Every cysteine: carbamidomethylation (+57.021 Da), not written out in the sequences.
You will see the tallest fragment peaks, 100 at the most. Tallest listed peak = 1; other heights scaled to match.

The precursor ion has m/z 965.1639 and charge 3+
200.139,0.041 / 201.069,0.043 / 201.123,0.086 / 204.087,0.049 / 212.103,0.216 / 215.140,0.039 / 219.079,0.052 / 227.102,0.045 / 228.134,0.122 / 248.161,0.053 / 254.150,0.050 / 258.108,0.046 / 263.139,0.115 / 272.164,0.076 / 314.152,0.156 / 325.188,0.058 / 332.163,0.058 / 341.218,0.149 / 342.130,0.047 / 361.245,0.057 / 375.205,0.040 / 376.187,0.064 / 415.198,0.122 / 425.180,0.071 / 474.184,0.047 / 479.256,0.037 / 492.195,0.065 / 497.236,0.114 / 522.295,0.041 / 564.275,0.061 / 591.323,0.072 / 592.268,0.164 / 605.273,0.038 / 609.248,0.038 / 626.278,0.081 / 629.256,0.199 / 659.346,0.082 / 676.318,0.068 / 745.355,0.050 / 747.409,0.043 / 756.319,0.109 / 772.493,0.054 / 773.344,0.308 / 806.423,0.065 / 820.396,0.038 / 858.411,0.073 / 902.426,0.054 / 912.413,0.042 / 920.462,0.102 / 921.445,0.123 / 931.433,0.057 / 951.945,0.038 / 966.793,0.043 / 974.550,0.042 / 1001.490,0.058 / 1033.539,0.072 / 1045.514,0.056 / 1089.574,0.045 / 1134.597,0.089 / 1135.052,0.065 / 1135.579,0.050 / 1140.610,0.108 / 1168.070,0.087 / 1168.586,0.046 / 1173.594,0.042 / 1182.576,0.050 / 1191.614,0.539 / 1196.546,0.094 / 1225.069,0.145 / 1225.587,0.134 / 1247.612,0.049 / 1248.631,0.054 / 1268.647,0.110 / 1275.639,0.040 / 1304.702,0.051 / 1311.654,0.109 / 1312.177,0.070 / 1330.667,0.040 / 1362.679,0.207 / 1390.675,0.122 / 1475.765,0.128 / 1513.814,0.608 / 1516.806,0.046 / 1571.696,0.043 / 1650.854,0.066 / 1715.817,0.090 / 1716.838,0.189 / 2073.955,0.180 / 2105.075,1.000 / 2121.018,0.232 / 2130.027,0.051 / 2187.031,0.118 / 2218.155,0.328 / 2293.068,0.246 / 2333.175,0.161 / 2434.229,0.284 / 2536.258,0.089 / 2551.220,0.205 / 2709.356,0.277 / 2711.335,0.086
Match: AISSTTDIPDELHPYLPLFCYVITK
Assignment confidence: secure
Next best: none
Formula: C134H205N29O40S
Monoisotopic mass: 2892.4619 Da
Share of listed intensity explained: 35%
Protein: Presequence protease, mitochondrial (NEMVEDRAFT_v1g88690, A7RPA0)
Residues: 561-585
Neutral mass: 2892.470 Da
Peak labels:
- y17, 2105.08
- y12, 1513.81
- y18, 2218.16
- y20, 2434.23
- y23, 2709.36
- b13-H2O, 1362.68
- internal PDELH, 592.27
- y19, 2333.18
- b12-H2O, 1225.59
- y22 2+, 1311.65
- y9, 1140.61
- b3, 272.16
- b7, 676.32
- y13, 1650.85
- b10, 1001.49
- y3, 361.25
- y2, 248.16
- b3-H2O, 254.15
- internal PDE, 342.13

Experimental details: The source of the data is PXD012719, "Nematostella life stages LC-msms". The material is from Nematostella vectensis. Digestion enzyme: trypsin. Instrument for these spectra: Q Exactive. Peaks come from MaxQuant's processed lists, in which most multiply charged fragments are given as 1+.